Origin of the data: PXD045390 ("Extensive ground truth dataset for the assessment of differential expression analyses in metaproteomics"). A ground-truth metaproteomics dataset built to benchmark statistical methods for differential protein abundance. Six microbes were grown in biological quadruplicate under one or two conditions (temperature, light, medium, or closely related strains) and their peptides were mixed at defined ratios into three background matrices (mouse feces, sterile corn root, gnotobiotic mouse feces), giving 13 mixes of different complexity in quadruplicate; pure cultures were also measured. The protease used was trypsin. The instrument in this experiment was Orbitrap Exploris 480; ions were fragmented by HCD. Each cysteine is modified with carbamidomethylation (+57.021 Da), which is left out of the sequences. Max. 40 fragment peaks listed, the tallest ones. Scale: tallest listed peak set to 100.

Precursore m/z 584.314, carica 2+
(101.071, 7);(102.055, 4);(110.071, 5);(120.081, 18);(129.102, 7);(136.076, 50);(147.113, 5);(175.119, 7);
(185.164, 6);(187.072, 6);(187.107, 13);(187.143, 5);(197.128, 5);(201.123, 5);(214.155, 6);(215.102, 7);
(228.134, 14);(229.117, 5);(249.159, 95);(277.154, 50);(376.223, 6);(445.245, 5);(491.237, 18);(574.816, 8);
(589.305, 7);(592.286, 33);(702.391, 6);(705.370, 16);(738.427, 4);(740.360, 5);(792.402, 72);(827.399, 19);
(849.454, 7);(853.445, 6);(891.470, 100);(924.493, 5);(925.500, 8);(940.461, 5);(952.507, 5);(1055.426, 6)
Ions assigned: y1 +R at 175.119 | y4 +GVC at 491.237 | y5 +T at 592.286 | y6 +L at 705.370 | y7 +S at 792.402 | y8 +V at 891.470 | b2 +YI at 277.154 | b3 +V at 376.223 | b4-H2O at 445.245 | a2 at 249.159 | int(VS) at 187.107 | int(SL) at 201.123 | imm Y at 136.076
Proposed peptides:
- YIVSLTGVCR (very high, 99%)
Modifications: only the fixed ones | Elemental formula: C51H86N14O15S | Matched intensity: 71% | Bonds covered: 6 of 9 | Precursor neutral mass: 1166.613 Da | Order not shown by the fragments: Y1-I2, G7-C9